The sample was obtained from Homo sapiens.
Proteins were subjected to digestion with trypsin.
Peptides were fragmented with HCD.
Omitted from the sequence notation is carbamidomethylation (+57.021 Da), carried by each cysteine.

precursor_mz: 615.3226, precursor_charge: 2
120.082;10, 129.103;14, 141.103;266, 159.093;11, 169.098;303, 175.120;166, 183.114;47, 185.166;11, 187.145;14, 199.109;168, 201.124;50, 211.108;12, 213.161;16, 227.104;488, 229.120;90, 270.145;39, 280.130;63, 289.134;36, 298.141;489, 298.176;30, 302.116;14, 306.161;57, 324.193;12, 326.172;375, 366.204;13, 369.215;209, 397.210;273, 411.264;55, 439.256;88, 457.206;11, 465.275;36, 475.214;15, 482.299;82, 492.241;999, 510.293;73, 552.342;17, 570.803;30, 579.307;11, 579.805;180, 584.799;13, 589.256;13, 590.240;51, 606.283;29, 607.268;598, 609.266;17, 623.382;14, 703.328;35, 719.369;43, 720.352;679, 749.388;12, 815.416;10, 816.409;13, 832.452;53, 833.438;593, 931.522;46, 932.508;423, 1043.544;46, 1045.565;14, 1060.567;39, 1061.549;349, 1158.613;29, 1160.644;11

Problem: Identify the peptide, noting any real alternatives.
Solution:
- APEVILN(+0.98)WMR (almost certain, 99%)

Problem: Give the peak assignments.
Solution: 492.241 y3 | 720.352 y5 | 607.268 y4 | 833.438 y6 | 298.141 b3 | 227.104 internal PE | 932.508 y7 | 326.172 internal PEV | 1061.549 y8 | 169.098 b2 | 397.210 b4 | 141.103 a2 | 369.215 a4 | 579.805 y9(2+) | 199.109 internal PE-28 | 175.120 y1 | 229.120 internal EV | 439.256 internal PEVI | 482.299 a5 | 510.293 b5 | 280.130 b3-18 | 306.161 y2 | 590.240 y4-17 | 201.124 internal EV-28 | 1043.544 y8-18 | 270.145 a3 | 289.134 y2-17 | 703.328 y5-17 | 570.803 y9-18(2+) | 1158.613 y9 | 552.342 internal PEVIL | 213.161 internal VI | 475.214 y3-17 | 302.116 internal N(+0.98)W | 623.382 b6 | 589.256 y4-18 | 816.409 y6-17 | 211.108 internal EV-18 | 159.093 imm. W | 185.166 internal VI-28